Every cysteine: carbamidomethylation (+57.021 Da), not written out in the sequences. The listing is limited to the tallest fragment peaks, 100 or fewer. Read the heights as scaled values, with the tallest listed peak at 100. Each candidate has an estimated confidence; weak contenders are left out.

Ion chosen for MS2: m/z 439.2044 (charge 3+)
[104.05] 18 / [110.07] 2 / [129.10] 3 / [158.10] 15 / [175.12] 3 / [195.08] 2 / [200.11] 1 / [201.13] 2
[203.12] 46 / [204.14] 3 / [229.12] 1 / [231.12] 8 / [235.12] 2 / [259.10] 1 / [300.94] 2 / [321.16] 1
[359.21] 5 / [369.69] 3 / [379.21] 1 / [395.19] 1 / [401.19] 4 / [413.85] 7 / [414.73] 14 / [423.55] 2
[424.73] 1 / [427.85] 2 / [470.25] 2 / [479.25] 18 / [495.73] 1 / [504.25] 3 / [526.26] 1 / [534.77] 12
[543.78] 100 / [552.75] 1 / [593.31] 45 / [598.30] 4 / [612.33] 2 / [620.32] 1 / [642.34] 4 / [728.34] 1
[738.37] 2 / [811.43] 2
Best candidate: NPNDHPHGGGEGK (0.90)
Modifications: none; Chemical formula: C53H78N20O20; Calculated mass: 1314.5701 Da; Precursor mass error: +16.1 ppm; Matched intensity: 7%; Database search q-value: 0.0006; Termini: one end was not made by the enzyme
Annotated peaks: y2 at 204.14, y6 at 504.25, y7^2 at 321.16, y8 at 738.37, y8^2 at 369.69, y10^2 at 495.73, y11^2 at 552.75, y12^3 at 401.19, y1-H2O at 129.10, b2-NH3 at 195.08, imm. H at 110.07

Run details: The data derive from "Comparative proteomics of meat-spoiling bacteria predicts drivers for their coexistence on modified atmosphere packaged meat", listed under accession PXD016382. Sample details: material: bacterial cells; medium: meat simulation medium; time: exponential growth phase. For digestion, trypsin was used. These are HCD spectra acquired on Q Exactive HF-X.